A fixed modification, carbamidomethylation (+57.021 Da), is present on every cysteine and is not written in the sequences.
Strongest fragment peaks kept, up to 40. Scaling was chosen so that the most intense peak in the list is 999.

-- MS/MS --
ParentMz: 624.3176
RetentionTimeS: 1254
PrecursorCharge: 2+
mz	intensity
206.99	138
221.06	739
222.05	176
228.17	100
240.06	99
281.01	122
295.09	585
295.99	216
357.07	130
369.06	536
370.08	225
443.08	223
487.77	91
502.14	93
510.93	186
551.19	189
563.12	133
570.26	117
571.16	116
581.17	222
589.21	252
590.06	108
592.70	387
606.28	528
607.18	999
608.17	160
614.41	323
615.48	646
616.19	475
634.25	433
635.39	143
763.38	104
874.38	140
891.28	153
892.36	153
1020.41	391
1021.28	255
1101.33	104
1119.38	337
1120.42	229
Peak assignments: 634.25 y5; 763.38 y6; 891.28 y7; 1020.41 y8; 510.93 y8²⁺; 1119.38 y9; 228.17 b2; 357.07 b3; 614.41 b5; 1101.33 b9; 874.38 y7-NH3; 551.19 b9²⁺ or y9-H2O²⁺; 615.48 p-H2O²⁺; 635.39 y5 M+1; 1021.28 y8 M+1; 1120.42 y9 M+1
Potential peptides:
  KVEQEPNFEK | 99%
Elemental formula: C55H86N14O19
Calculated mass: 1246.6194 Da
Precursor error: +1.0 ppm
Explained intensity: 36%
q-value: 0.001
Neutral mass: 1246.621 Da
Order not fixed by the main ion series: P6-E9

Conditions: The enzyme used for digestion was trypsin. Precursor fragmentation: CID. Expect fragment mass errors of up to 0.5 m/z.